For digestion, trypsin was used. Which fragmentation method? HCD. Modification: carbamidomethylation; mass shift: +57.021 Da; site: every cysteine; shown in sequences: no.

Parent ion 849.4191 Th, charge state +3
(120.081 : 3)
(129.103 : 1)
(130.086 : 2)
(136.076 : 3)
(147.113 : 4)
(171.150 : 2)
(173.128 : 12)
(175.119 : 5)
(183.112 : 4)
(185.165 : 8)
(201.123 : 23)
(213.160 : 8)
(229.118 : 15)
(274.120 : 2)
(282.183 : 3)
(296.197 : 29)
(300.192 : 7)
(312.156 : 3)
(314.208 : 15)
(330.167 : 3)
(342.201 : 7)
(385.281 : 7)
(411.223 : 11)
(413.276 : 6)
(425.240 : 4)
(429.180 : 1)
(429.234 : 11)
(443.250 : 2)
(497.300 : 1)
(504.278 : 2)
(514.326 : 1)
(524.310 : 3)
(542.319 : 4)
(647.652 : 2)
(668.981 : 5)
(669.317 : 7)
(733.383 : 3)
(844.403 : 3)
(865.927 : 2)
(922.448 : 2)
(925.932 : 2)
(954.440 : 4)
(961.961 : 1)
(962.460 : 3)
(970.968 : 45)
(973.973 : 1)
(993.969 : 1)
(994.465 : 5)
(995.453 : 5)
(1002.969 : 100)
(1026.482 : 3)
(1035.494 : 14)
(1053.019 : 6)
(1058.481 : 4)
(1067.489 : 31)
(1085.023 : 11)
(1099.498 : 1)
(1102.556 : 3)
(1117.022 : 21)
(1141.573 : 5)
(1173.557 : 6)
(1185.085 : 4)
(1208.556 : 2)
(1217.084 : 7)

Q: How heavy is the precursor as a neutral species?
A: Subtract 1.00728 from the m/z and multiply the result by 3: 2545.235 Da.

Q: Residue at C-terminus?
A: R, arginine.

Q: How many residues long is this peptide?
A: A total of 22 residues.

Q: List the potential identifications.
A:
- ISIVEPGYFRTGMTNM[+15.9949]TQSLER, probability 95%

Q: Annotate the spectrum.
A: y1 at 175.119, y4 at 504.278, y6 at 733.383, y8 at 994.465, y14²⁺ at 844.403, y15²⁺ at 925.932, y16²⁺ at 954.440, y17²⁺ at 1002.969, y18²⁺ at 1067.489, y19²⁺ at 1117.022, y20²⁺ at 1173.557, y21²⁺ at 1217.084, b2 at 201.123, b3 at 314.208, b4 at 413.276, b5 at 542.319, y16-CH4SO²⁺ at 922.448, y17-CH4SO²⁺ at 970.968, y17-H2O²⁺ at 993.969, y18-CH4SO²⁺ at 1035.494, y18-H2O²⁺ at 1058.481, y19-CH4SO²⁺ at 1085.023, y20-CH4SO²⁺ at 1141.573, y21-CH4SO²⁺ at 1185.085, b2-H2O at 183.112, b3-H2O at 296.197, b5-H2O at 524.310, a2 at 173.128, a4 at 385.281, a5 at 514.326, internal IV-CO at 185.165, internal IV at 213.160, internal VE at 229.118, internal SIV-H2O at 282.183, internal SIV at 300.192, internal SLE-H2O at 312.156, internal SLE at 330.167, internal IVE at 342.201, internal SIVE at 429.234, F immonium at 120.081, Y immonium at 136.076

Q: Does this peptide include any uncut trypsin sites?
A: Cleavage was missed after R10, for a total of 1.

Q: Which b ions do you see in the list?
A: b2, b3, b4 and b5.

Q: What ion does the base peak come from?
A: You are looking at y17²⁺ at m/z 1002.969, which corresponds to the last 17 residues (PGYFRTGMTNMTQSLER), charge 2+.

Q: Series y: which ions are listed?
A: y1, y4, y6, y8, y14, y15, y16, y17, y18, y19, y20 and y21.